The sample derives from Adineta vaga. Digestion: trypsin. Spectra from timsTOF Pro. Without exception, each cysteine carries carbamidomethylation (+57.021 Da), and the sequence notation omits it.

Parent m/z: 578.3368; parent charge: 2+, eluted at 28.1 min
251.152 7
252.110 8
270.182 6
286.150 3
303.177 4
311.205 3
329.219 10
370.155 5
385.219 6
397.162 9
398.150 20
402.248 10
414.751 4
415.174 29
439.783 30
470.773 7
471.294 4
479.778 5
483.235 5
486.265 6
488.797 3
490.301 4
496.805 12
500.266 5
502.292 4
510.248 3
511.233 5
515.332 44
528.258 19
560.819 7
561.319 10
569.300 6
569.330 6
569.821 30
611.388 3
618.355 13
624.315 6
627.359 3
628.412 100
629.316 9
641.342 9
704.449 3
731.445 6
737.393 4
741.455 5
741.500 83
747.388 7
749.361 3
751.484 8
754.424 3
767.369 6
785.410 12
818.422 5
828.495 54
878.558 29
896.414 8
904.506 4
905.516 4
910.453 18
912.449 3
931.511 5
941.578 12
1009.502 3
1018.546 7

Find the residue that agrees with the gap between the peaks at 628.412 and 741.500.
The gap comes to 113.088. The residue that fits is leucine or isoleucine (L/I), residue mass 113.084.

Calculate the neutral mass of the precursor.
1154.659 Da, i.e. (m/z − 1.00728) × 2.

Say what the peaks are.
y2 +QR	303.177
y3 +V	402.248
y4 +L	515.332
y5 +I	628.412
y6 +L	741.500
y7 +H	878.558
y7++	439.783
y8++ +N	496.805
b3 +YNH	415.174
b4 +L	528.258
b5 +I	641.342
b6 +L	754.424
y2-NH3	286.150
y3-NH3	385.219
y5-NH3	611.388
b3-H2O	397.162
b3-NH3	398.150
b4-H2O	510.248
b4-NH3	511.233
b5-NH3	624.315
b6-NH3	737.393
a4	500.266
p-H2O++	569.330
p-NH3++	569.821
internal-HL	251.152
internal-NH	252.110

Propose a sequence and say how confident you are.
{"YNHLILVQR": "very strong, 99%"}

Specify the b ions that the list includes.
b3, b4, b5 and b6.

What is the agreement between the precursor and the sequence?
theoretical_mz=578.3353; error=+2.6 ppm.